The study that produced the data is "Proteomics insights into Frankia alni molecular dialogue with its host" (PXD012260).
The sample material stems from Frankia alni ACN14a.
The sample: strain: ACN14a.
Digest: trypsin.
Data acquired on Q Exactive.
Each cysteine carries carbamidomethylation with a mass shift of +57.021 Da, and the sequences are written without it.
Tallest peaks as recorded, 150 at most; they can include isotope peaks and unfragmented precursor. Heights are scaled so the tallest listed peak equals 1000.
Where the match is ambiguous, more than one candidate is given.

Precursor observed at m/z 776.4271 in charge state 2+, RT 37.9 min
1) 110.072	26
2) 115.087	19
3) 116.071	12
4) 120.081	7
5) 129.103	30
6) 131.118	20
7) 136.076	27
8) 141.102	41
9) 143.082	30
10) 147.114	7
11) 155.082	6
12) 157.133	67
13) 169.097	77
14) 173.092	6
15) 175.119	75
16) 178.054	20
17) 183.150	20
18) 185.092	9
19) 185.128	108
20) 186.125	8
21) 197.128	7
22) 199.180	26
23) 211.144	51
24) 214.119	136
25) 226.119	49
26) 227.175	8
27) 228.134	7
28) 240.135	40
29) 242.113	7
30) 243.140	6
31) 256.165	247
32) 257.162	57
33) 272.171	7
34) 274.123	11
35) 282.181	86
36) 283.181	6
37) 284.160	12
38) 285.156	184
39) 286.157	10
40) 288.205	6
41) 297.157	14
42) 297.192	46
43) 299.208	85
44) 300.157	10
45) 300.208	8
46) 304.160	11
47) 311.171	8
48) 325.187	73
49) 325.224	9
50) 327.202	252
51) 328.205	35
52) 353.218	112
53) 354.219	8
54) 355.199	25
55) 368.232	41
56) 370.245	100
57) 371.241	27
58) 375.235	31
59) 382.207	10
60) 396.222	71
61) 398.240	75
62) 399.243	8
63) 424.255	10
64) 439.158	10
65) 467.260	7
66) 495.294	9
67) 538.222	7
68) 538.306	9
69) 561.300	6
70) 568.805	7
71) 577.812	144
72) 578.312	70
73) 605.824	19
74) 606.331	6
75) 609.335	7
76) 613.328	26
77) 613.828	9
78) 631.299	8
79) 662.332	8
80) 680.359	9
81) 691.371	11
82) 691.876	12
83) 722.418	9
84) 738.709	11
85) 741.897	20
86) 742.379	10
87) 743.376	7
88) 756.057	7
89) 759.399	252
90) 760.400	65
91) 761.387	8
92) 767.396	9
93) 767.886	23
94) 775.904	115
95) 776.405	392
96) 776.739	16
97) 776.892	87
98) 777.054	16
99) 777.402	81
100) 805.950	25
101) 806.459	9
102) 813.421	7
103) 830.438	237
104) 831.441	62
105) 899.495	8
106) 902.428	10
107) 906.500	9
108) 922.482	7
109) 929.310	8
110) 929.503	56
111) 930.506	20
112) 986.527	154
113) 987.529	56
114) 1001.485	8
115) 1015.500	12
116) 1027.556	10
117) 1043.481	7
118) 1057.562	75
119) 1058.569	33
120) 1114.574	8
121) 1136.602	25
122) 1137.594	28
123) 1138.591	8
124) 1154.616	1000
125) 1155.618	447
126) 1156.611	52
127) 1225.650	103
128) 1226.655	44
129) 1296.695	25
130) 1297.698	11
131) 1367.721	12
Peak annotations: int AA-CO at 115.087 | int AP-CO at 141.102 | int AA at 143.082 | a2 at 157.133 | int AP at 169.097 | y1 at 175.119 | b2 at 185.128 | int AAA at 214.119 | int PAG at 226.119 | int AGV at 228.134 | int AAP at 240.135 | b3 at 256.165 | y2 at 288.205 | int APAG at 297.157 | a4 at 299.208 | a4 isotope at 300.208 | int AAAP at 311.171 | int PAGV at 325.187 | b4 at 327.202 | b4 isotope at 328.205 | a5 at 370.245 | y3 at 375.235 | int PAGVA at 396.222 | b5 at 398.240 | b5 isotope at 399.243 | b6 at 495.294 | y5 at 561.300 | y12-H2O++ at 568.805 | y12++ at 577.812 | y12++ isotope at 578.312 | y13++ at 613.328 | y13++ isotope at 613.828 | b9 at 722.418 | y7-NH3 at 742.379 | y7-NH3 isotope at 743.376 | y7 at 759.399 | y7 isotope at 760.400 | y8 at 830.438 | y8 isotope at 831.441 | y9 at 929.503 | y9 isotope at 930.506 | y10 at 986.527 | y10 isotope at 987.529 | y11 at 1057.562 | y11 isotope at 1058.569 | y12-H2O at 1136.602 | y12-NH3 at 1137.594 | y12-NH3 isotope at 1138.591 | y12 at 1154.616 | y12 isotope at 1155.618 | y13 at 1225.650 | y13 isotope at 1226.655 | y14 at 1296.695 | y14 isotope at 1297.698 | y15 at 1367.721
Putative peptide: ALAAAPAGVAPTGESLR (0.99)
Chemical formula: C67H114N20O22; Precursor mass error: -1.3 ppm; Matched intensity: 69%; Bond coverage: 13 of 16; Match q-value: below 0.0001; Protein's organism: Frankia alni; Residues whose order the peaks leave open: A1-L2, P11-T12, G13-E14